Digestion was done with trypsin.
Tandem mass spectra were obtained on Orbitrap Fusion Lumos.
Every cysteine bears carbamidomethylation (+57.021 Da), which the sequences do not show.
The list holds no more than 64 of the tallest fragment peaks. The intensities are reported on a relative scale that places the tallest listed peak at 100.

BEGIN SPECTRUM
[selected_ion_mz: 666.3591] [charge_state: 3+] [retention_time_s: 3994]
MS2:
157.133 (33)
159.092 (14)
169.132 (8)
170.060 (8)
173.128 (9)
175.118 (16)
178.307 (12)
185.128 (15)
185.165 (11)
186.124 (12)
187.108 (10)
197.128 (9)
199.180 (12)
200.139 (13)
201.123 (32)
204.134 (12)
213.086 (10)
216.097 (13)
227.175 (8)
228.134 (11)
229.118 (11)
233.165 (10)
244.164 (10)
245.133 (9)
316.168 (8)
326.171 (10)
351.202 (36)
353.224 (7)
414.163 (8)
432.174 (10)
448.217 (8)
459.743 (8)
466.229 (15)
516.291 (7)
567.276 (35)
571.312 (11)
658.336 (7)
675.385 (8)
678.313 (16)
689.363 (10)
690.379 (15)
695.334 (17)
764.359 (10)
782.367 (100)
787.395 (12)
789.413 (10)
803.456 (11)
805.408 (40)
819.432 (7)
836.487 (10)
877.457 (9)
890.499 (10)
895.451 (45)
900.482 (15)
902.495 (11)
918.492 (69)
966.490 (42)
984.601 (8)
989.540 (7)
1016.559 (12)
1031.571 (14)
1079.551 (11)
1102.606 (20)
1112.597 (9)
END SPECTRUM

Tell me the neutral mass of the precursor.
1996.055 Da; that is (m/z − 1.00728) times 3.

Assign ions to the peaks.
internal LA-CO 157.13
internal LA 185.13
y2-H2O 186.12
y2-NH3 187.11
internal LL-CO 199.18
a2 201.12
y2 204.13
internal SQ 216.10
internal LL 227.18
b2 229.12
y3 351.20
internal SQTD 432.17
y4-H2O 448.22
y4 466.23
b9²⁺ 516.29
y5 567.28
b5 571.31
b6 658.34
y6-NH3 678.31
y6 695.33
y7-H2O 764.36
y7 782.37
b7-H2O 787.40
b7 805.41
a8 890.50
y8 895.45
b8-H2O 900.48
b8 918.49
y9 966.49
b9 1031.57
b10 1102.61

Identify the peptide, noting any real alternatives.
DLDKVSFLLAISQTDFGK
Chance of being right: 0.99

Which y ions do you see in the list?
y2, y3, y4, y5, y6, y7, y8 and y9.

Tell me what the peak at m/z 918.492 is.
You are looking at b8 at m/z 918.492, which corresponds to the first 8 residues (DLDKVSFL), charge 1+.

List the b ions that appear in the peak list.
b2, b5, b6, b7, b8, b9 and b10.

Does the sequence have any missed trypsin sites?
missed=1; after K4.